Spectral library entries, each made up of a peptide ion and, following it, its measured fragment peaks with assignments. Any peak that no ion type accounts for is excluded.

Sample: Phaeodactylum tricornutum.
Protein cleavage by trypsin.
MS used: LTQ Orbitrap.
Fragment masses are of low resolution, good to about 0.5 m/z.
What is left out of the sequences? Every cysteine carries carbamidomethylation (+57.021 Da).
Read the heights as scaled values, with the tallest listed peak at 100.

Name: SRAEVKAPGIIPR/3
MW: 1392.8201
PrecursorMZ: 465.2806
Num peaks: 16
326.9 100 y(6)(2+)
362.5 52 y(7)(2+)
371.8 25 b(7)(2+)
385.2 10 y(3)
444.4 14 b(4)
445.5 4 b(4) iso1
498.5 12 y(4)
543.3 19 b(5)
555.4 23 y(5)
652.5 66 y(6)
653.6 12 y(6) iso1
671.7 48 b(6)
672.7 10 b(6) iso1
723.5 18 y(7)
742.6 22 b(7)
743.6 9 b(7) iso1
ID confidence: 99%